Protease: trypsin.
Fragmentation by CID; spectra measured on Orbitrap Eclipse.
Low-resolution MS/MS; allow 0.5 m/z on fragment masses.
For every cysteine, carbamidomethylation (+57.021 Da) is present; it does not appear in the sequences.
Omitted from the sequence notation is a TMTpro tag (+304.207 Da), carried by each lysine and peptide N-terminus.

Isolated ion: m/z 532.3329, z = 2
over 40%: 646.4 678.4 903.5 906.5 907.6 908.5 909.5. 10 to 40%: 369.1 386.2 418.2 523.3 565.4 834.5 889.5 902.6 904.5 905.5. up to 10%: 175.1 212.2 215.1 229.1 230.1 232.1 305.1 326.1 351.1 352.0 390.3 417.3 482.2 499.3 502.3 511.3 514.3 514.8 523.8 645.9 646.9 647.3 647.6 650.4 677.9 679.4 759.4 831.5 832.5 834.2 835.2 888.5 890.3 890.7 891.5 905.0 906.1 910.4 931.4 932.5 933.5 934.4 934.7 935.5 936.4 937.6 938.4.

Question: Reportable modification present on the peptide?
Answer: No, none to report.

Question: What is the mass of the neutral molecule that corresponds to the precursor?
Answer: From (m/z − 1.00728) × 2 we get 1062.651 Da.

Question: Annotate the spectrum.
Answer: 175.1: y1; 232.1: y2; 386.2: y4; 390.3: a1; 418.2: b1; 482.2: y5-NH3; 499.3: y5; 523.3: parent-H2O++; 565.4: b2; 646.4: y6; 650.4: a3; 678.4: b3; 679.4: b3 13C; 832.5: b5; 889.5: b6

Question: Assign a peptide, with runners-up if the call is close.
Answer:
1. LFLPGGR (confidence 0.99)

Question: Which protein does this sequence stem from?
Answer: Glutathione hydrolase proenzyme (KY5_6696, A0A291QJS0), residues 190 to 196; it is shared, with other genes numbering 1.